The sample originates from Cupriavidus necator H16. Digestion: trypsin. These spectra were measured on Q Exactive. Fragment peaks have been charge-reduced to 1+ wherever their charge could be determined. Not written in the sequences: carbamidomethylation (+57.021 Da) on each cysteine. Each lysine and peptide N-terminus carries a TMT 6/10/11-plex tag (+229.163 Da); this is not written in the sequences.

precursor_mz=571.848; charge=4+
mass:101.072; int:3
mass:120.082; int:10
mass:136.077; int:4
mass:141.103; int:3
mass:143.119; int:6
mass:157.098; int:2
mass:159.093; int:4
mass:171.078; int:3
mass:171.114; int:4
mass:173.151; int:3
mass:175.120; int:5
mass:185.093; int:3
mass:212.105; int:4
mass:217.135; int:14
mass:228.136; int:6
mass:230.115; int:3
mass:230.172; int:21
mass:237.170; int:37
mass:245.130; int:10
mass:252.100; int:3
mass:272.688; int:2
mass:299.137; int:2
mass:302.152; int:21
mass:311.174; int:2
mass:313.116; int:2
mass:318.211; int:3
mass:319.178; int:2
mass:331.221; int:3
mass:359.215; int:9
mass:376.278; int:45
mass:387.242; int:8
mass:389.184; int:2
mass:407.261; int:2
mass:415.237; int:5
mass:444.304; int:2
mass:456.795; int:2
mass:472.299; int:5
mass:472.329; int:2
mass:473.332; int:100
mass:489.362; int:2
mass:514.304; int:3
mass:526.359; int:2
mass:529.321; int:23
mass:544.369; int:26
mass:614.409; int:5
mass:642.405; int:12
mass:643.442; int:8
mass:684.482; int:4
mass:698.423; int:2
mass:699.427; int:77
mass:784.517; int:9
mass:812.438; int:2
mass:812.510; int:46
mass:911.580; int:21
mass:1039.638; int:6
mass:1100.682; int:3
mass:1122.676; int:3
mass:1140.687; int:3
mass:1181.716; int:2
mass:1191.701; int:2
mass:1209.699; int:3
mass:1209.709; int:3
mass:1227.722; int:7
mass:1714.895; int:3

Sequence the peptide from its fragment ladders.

The precursor sits at m/z 571.848 with charge 4+, so the neutral mass is 2283.363 Da.

Starting from water plus a proton (19.018), the y series reads from the C-terminus:
y1 376.278: +357.260 = K(+229.16)
y2 473.332: +97.054 = P
y3 544.369: +71.037 = A
y4 643.442: +99.073 = V
The whole peptide (MH+) lies 1640.93 above the last y ion, matching a gap (residues unknown)

For the b series, read from the N-terminus and start from a proton (1.007):
b1 359.215: +358.208 = E with the terminal +229.16
b2 472.299: +113.084 = L/I
b3 529.321: +57.022 = G
b4 642.405: +113.084 = L/I
b5 699.427: +57.022 = G
b6 812.510: +113.083 = L/I
b7 911.580: +99.070 = V
b8 1039.638: +128.058 = Q
b9 1140.687: +101.049 = T
b10 1227.722: +87.035 = S

Between the cleavages of b 1227.722 and y 643.442, by the precursor mass: 414.21 = a gap (residues unknown)

These steps get as far as ELGLGLVQTS{414.21}VAPK, leaving the gaps open. Each L may be isoleucine.

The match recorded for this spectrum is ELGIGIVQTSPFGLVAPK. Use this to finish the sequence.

PFGL weighs 414.227, for the gap of 414.21.
Calculated mass 2283.361 Da; observed 2283.363 Da.

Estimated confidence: 0.99
Ions assigned: 376.278 -> y1 | 473.332 -> y2 | 237.170 -> y2++ | 544.369 -> y3 | 272.688 -> y3++ | 643.442 -> y4 | 359.215 -> b1 | 472.299 -> b2 | 529.321 -> b3 | 642.405 -> b4 | 699.427 -> b5 | 812.510 -> b6 | 911.580 -> b7 | 1039.638 -> b8 | 1140.687 -> b9 | 1227.722 -> b10 | 526.359 -> y3-H2O | 1122.676 -> b9-H2O | 1209.709 -> b10-H2O | 331.221 -> a1 | 444.304 -> a2 | 614.409 -> a4 | 784.517 -> a6 | 143.119 -> int LG-CO | 157.098 -> int SP-CO | 171.114 -> int LG | 185.093 -> int SP | 212.105 -> int QT-H2O | 217.135 -> int PF-CO | 228.136 -> int VQ | 230.115 -> int QT | 245.130 -> int PF | 302.152 -> int PFG | 389.184 -> int SPFG | 415.237 -> int PFGL | 514.304 -> int PFGLV | 101.072 -> imm Q | 120.082 -> imm F | 230.172 -> cleaved tag